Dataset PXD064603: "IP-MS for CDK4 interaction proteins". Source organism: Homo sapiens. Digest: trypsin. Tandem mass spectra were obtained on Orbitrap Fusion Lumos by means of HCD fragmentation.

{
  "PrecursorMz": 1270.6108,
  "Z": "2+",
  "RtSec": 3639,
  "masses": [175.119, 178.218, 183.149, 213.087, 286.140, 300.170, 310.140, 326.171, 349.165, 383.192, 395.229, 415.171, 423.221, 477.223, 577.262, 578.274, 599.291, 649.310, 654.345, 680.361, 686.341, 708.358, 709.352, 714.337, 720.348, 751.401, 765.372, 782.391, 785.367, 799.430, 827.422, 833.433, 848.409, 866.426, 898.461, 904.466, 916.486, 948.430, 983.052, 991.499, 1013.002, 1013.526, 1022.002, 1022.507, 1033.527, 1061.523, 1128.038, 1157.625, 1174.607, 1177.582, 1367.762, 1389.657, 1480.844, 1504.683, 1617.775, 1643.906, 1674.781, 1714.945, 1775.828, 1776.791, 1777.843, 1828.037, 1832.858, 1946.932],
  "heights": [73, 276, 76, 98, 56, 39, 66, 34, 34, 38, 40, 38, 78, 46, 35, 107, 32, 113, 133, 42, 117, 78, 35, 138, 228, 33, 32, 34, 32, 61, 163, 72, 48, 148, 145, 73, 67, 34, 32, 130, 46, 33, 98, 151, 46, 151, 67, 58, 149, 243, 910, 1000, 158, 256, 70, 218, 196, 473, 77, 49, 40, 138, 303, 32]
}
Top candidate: GDLPDPIGTGLDPDWSAIAATQC(+71.04)R
Certainty: high, 90%
Modifications: propionamide on C23 | Mass error: +2.3 ppm | Explained intensity: 51% | Backbone bonds with an ion: 19 of 23 | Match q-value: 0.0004 | Protein: Inositol 1,4,5-trisphosphate-gated calcium channel ITPR3 (ITPR3, Q14573)
Explained peaks:
1389.66 → y12
1832.86 → y17
1504.68 → y13
1177.58 → y10
720.35 → y6
1674.78 → y15
1022.51 → y19++ iso1
866.43 → b9
991.50 → y9
649.31 → y5
578.27 → y4
1022.00 → y19++
213.09 → internal-PD
708.36 → b7
423.22 → internal-LPDP
1775.83 → y16
904.47 → y8
175.12 → y1
833.43 → y7
1617.78 → y14
1128.04 → y21++
310.14 → internal-PDP
286.14 → b3
848.41 → b9-H2O
477.22 → y3
1013.00 → y19-H2O++
680.36 → a7
383.19 → b4
577.26 → b6-H2O
349.17 → y2
326.17 → internal-DLP
765.37 → b8